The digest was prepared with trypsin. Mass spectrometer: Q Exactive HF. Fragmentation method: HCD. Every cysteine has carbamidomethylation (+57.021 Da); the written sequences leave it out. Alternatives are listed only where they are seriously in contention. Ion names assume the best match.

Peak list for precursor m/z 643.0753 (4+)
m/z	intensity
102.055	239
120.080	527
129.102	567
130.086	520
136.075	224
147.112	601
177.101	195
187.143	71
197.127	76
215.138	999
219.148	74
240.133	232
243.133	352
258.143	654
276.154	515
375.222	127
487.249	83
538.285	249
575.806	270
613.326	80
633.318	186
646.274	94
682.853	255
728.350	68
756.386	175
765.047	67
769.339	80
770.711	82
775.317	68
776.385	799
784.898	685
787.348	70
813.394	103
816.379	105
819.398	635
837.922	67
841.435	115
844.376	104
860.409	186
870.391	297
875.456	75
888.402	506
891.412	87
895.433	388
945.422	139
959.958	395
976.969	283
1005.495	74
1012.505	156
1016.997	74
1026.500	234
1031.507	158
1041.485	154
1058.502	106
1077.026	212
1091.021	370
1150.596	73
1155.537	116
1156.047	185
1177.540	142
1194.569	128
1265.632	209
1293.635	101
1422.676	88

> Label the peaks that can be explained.
* 147.112 = y1 +K
* 276.154 = y2 +E
* 375.222 = y3 +V
* 538.285 = y4 +Y
* 1150.596 = y9
* 575.806 = y9(2+)
* 1265.632 = y10 +D
* 633.318 = y10(2+)
* 682.853 = y11(2+) +V
* 756.386 = y12(2+) +F
* 784.898 = y13(2+) +G
* 841.435 = y14(2+) +L
* 776.385 = y20(3+)
* 819.398 = y21(3+) +E
* 243.133 = b2 +LE
* 787.348 = b7
* 888.402 = b8 +T
* 1058.502 = b10 +LG
* 129.102 = y1-18
* 130.086 = y1-17
* 258.143 = y2-18
* 769.339 = b7-18
* 870.391 = b8-18
* 1041.485 = b10-17
* 215.138 = a2
* 860.409 = a8
* 102.055 = imm. E
* 120.080 = imm. F
* 136.075 = imm. Y

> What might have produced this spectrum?
LEGDRESTLGFVDLLRDDYVEK
Reliability: near certain
Competing matches: none found

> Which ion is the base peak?
m/z 215.138 is identified as a2, representing the first 2 residues (LE), charge 1+, minus CO.

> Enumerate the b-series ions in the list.
b2, b7, b8 and b10.